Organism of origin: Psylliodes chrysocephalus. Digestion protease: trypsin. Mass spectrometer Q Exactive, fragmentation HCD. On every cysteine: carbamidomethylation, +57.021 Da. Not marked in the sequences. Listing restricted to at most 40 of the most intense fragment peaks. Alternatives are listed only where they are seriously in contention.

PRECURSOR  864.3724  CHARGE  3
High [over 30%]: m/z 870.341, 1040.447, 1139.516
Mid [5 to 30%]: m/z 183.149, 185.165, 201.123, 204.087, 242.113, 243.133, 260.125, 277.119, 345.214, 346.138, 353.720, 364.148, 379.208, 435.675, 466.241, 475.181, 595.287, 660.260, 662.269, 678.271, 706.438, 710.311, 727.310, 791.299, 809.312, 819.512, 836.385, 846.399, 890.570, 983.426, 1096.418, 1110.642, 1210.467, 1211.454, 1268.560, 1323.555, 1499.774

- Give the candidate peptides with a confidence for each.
  ESFEGQMTADNIEVGICDESGFR
Confidence: 0.99

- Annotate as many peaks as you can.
  int. IE = 243.133; int. FE = 277.119; b_3-H2O+ = 346.138; b_3+ = 364.148; y_3+ = 379.208; y_7++ = 435.675; y_4+ = 466.241; b_4-H2O+ = 475.181; y_5+ = 595.287; b_6-H2O+ = 660.260; b_6+ = 678.271; y_6+ = 710.311; b_7-H2O+ = 791.299; b_7+ = 809.312; y_7+ = 870.341; y_8+ = 983.426; y_9+ = 1040.447; b_10+ = 1096.418; y_10+ = 1139.516; b_11+ = 1210.467; y_11+ = 1268.560; b_12+ = 1323.555

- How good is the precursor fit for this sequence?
  The mass error is +0.1 ppm, as the calculated m/z is 864.3723.